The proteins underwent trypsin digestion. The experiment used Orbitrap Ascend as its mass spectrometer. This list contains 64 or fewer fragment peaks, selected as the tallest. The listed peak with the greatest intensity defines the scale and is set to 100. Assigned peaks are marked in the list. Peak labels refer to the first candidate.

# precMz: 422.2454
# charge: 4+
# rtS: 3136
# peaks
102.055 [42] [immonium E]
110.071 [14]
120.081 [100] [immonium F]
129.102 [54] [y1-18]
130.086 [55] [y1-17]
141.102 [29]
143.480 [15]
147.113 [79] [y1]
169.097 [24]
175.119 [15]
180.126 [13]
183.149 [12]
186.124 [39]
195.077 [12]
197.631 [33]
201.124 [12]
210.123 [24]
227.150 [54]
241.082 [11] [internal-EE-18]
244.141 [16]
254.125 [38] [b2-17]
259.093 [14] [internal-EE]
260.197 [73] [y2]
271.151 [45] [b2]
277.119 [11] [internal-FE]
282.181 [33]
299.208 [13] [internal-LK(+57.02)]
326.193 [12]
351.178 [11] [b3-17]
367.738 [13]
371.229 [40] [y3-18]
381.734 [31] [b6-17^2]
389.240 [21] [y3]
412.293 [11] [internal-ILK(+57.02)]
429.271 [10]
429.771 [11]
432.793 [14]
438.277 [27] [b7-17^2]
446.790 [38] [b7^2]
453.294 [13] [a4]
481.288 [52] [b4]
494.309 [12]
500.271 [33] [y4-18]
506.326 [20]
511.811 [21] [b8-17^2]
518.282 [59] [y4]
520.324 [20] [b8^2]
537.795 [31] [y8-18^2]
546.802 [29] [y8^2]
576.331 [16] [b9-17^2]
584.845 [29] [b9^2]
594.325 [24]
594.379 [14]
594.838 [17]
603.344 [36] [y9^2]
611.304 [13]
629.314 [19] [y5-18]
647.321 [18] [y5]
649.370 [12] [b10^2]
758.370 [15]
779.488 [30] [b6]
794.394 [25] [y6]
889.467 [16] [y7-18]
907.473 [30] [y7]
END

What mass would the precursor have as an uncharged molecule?
The neutral mass is 1684.952 Da, from (m/z − 1.00728) × 4.

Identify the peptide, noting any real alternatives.
NRPILK(+57.02)IFEEEIK
Match confidence: 90%

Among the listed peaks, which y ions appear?
y1, y2, y3, y4, y5, y6, y7, y8 and y9.